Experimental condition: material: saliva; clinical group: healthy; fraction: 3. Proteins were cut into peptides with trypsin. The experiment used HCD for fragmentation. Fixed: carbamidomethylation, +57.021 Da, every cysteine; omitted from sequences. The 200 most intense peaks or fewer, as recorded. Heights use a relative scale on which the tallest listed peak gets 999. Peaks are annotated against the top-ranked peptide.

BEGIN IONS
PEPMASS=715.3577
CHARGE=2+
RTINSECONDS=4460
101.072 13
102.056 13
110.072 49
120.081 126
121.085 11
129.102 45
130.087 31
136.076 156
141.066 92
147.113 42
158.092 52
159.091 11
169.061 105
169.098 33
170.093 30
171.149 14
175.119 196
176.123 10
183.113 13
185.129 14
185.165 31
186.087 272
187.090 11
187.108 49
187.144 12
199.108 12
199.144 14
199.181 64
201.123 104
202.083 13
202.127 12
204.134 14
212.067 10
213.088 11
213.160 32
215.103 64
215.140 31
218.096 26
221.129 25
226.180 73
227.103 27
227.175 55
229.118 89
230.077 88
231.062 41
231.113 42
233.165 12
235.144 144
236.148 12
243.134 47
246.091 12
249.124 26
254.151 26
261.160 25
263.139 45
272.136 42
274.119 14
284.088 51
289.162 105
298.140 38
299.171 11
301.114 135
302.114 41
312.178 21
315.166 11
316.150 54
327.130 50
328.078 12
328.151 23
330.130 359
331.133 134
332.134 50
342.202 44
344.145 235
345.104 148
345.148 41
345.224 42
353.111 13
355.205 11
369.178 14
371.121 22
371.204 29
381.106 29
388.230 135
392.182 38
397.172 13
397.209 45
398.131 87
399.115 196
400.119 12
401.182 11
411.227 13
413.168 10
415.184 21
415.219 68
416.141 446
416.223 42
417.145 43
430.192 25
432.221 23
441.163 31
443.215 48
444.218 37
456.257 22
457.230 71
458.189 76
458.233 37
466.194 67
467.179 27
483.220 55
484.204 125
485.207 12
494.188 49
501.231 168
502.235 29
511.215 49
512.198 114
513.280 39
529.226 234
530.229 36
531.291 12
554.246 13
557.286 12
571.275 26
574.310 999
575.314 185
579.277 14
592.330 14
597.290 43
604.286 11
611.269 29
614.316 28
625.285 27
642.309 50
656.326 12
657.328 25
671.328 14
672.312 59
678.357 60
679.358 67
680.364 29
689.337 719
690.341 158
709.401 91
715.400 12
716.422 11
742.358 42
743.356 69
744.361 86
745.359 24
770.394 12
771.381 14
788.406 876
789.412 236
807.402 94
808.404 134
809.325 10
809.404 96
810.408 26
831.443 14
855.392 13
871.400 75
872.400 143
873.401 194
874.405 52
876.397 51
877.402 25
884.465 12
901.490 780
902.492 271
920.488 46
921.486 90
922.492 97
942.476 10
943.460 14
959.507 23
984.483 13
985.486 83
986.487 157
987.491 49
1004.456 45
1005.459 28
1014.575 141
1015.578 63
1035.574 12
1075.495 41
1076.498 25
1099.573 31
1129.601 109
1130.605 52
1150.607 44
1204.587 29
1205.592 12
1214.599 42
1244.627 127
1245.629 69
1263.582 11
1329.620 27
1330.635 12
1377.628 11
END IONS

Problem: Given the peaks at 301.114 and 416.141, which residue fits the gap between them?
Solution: The distance between the peaks is 115.027, which fits the residue mass of aspartate (D), 115.027.

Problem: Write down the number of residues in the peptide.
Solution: The peptide has 12 residues.

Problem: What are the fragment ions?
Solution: y1 (175.119), y2 (289.162), y3 (388.230), y4 (574.310), y5 (689.337), y6 (788.406), y7 (901.490), y8 (1014.575), y9 (1129.601), y10 (1244.627), b2 (186.087), b3 (301.114), b4 (416.141), b5 (529.226), b6 (642.309), y2-NH3 (272.136), y3-NH3 (371.204), y4-NH3 (557.286), y5-NH3 (672.312), y6-NH3 (771.381), y7-NH3 (884.465), y11-NH3 2+ (671.328), b2-NH3 (169.061), b3-NH3 (284.088), b4-H2O (398.131), b4-NH3 (399.115), b5-H2O (511.215), b5-NH3 (512.198), b6-NH3 (625.285), a2 (158.092), a5 (501.231), a6 (614.316), internal-IV-CO (185.165), internal-VN[+0.9840]-CO (187.108), internal-II-CO (199.181), internal-DI-CO (201.123), internal-ND-CO (202.083), internal-IV (213.160), internal-VN[+0.9840] (215.103), internal-II (227.175), internal-DI (229.118), internal-ND (230.077), internal-DD (231.062), internal-N[+0.9840]W-CO (274.119), internal-N[+0.9840]W (302.114), internal-DII (342.202), internal-DDI (344.145), internal-NDD (345.104), internal-VN[+0.9840]W (401.182), internal-DDII (457.230), internal-NDDI (458.189), immonium W (159.091), y1 M+1 (176.123), b2 M+1 (187.090), internal-DI-CO M+1 (202.127), internal-DDI M+1 (345.148), b4-NH3 M+1 (400.119), b4 M+1 (417.145), internal-DDII M+1 (458.233), a5 M+1 (502.235), b5 M+1 (530.229), y4 M+1 (575.314), y5 M+1 (690.341), y6 M+1 (789.412), y7 M+1 (902.492), y8 M+1 (1015.578), y9 M+1 (1130.605), y10 M+1 (1245.629)

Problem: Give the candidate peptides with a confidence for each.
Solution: ANDDIIVN[+0.9840]WVNR - very high

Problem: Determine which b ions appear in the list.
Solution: b2, b3, b4, b5 and b6.

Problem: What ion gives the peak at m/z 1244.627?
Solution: That's y10 at m/z 1244.627, in other words the last 10 residues (DDIIVNWVNR), charge 1+.

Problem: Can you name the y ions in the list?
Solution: y1, y2, y3, y4, y5, y6, y7, y8, y9 and y10.